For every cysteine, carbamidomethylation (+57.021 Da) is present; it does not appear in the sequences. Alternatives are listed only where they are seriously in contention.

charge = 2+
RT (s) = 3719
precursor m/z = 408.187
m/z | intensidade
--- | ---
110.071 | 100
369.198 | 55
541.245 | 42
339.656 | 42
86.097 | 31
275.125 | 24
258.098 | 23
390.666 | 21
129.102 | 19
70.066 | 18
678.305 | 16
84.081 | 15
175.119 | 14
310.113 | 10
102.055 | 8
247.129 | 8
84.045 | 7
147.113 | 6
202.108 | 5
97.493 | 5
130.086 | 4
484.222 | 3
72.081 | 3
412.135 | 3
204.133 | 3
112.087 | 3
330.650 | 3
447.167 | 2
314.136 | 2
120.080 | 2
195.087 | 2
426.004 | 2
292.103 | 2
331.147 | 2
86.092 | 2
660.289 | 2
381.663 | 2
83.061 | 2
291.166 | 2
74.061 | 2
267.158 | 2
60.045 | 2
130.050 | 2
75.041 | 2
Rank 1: HHGDHGR [confident]
Modified residues: none; Monoisotopic mass: 814.3583 Da; Share of listed intensity explained: 63%; Backbone bonds with an ion: 5 of 6; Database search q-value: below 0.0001; Order not fixed by the main ion series: H5-G6
Annotation: 110.071 [immonium H] | 112.087 [immonium R-NH3] | 175.119 [y1] | 195.087 [HG internal] | 247.129 [a2] | 275.125 [b2] | 310.113 [HGD internal] | 314.136 [b3-H2O] | 330.650 [y6-H2O 2+] | 339.656 [y6 2+] | 369.198 [y3] | 447.167 [b4] | 484.222 [y4] | 541.245 [y5] | 660.289 [y6-H2O] | 678.305 [y6]

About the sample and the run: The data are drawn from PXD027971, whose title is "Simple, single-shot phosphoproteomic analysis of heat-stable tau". The study's record names Macaca mulatta and Rattus norvegicus. Enzyme used for proteolysis: trypsin. The data come from Q Exactive.